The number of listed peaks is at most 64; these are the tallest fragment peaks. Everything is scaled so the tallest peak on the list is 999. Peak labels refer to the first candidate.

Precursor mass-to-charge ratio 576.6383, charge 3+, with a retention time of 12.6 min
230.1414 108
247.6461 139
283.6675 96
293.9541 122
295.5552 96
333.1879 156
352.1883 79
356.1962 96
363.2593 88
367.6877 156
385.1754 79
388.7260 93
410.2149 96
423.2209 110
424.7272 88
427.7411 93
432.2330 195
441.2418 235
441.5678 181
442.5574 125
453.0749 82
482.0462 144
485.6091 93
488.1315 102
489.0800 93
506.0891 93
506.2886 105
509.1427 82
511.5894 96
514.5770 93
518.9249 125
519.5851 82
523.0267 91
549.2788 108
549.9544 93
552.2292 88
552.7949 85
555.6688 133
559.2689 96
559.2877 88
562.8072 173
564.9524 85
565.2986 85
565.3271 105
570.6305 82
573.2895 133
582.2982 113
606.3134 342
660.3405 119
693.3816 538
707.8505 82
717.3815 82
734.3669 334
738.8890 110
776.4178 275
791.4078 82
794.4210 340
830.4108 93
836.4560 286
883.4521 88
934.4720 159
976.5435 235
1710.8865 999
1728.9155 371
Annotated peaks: 606.3134 [y6], 734.3669 [y7 +Q], 367.6877 [y7^2], 934.4720 [y9 +SI], 582.2982 [y11^2 +QT], 247.6461 [b4^2], 565.3271 [b5 +A], 693.3816 [b6 +Q], 794.4210 [b7 +T], 441.2418 [b8^2 +S], 791.4078 [b15^2], 830.4108 [y8-17], 573.2895 [y11-18^2], 776.4178 [b7-18], 432.2330 [b8-18^2], 976.5435 [b9-18], 552.7949 [b10-18^2], 738.8890 [b14-18^2], 570.6305 [precursor-18^3]
Peptide: RLHSAQTSIQEATASK
Probability correct: 0.99
Formula: C71H122N24O26 | Precursor error: -1.8 ppm | Matched intensity: 39% | Bond coverage: 8 of 15 | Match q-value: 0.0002 | Source protein: Nuclear pore membrane glycoprotein 210 (Nup210, Q9QY81) | Species: Mus musculus | Order taken from the database: R1-S4, E11-S15

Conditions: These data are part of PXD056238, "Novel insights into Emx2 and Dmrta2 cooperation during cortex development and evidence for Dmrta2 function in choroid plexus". The analysed material came from Mus musculus. The proteins were cleaved with trypsin. Source instrument: timsTOF Pro.